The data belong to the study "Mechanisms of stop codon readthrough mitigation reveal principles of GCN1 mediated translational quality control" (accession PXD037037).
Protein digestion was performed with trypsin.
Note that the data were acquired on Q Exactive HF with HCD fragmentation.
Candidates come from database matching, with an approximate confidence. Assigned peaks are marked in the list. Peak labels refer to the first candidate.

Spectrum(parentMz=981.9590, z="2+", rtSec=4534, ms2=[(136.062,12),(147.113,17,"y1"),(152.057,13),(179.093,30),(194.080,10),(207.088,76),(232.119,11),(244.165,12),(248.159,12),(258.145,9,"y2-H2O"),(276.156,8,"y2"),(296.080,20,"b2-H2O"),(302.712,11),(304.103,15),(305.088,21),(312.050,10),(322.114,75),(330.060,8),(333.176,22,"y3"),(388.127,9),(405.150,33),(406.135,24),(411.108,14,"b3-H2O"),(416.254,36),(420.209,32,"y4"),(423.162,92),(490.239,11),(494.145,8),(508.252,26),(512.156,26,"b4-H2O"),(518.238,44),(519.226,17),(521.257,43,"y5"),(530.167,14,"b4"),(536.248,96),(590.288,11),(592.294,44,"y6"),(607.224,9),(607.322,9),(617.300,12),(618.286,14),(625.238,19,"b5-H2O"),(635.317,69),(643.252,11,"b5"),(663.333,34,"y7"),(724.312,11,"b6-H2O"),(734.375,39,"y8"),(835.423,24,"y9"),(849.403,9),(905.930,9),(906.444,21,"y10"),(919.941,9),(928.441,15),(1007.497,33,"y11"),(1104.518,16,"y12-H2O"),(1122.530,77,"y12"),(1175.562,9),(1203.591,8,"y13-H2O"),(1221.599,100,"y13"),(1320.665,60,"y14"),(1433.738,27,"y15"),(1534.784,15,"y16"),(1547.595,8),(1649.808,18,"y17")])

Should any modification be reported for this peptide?
Yes - carbamidomethylation on C1 and oxidation on H2.

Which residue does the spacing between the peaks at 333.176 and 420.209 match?
The gap equals 87.033 and corresponds to serine (S), which has a residue mass of 87.032.

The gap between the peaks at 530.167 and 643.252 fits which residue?
Observed 113.085, residue mass 113.084, matched to leucine or isoleucine (L/I).

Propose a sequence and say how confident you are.
C[Carbamidomethyl]H[Oxidation]DTLVVDTATAAATSGEK
Confidence: 90%

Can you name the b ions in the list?
b4 and b5.

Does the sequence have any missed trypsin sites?
No missed sites.

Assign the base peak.
The signal at m/z 1221.599 corresponds to y13, namely the last 13 residues (VDTATAAATSGEK), charge 1+.